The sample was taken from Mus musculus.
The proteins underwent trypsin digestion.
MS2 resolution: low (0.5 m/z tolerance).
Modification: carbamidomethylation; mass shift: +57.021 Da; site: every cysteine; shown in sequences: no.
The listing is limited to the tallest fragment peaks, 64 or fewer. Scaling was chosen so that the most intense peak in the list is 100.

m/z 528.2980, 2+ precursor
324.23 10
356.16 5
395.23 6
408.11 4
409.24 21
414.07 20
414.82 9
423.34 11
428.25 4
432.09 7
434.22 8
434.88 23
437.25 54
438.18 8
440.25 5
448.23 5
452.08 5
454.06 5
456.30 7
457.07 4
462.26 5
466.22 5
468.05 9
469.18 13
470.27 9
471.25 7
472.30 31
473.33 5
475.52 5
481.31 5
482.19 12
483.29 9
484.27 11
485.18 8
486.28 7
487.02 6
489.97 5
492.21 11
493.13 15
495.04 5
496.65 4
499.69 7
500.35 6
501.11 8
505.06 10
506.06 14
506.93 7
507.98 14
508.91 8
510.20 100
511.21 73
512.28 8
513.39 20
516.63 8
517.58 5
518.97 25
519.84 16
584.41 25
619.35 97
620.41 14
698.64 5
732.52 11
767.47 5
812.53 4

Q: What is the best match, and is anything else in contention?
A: (pyro)-QVLLFNNPK (very likely)

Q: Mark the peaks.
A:
324.23,b(3)
423.34,y(7)²⁺
437.25,b(4)
438.18,b(4)+i
472.30,y(4)
473.33,y(4)+i
584.41,b(5)
619.35,y(5)
620.41,y(5)+i
732.52,y(6)
812.53,b(7)

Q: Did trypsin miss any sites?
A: There are none.

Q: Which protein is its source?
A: Phosphatidylinositide phosphatase SAC2 (Inpp5f, Q8CDA1), residues 394 to 402; it is shared, with other genes numbering 1.